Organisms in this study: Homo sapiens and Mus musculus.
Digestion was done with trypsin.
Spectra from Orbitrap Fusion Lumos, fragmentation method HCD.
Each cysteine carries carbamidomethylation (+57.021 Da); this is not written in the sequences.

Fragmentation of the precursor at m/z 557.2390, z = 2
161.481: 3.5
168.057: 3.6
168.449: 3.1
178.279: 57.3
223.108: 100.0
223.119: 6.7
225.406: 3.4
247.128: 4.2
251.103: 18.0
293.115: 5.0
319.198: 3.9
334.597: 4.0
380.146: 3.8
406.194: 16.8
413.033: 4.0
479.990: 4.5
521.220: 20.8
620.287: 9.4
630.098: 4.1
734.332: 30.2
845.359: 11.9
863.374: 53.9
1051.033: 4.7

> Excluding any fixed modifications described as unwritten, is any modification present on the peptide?
No reportable modification.

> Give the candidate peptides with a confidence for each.
SYENVDSGDK
Estimated probability: 0.99

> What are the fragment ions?
223.108  a2
251.103  b2
293.115  int YE
380.146  b3
406.194  y4
521.220  y5
620.287  y6
734.332  y7
845.359  y8-18
863.374  y8

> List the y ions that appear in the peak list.
y4, y5, y6, y7 and y8.

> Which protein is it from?
Serine/threonine-protein kinase LATS1 (LATS1, O95835, Homo sapiens), residues 596 to 605.

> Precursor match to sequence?
A theoretical m/z of 557.2384 puts the error at +1.1 ppm.

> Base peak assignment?
m/z 223.108 is a2: the first 2 residues (SY), charge 1+, minus CO.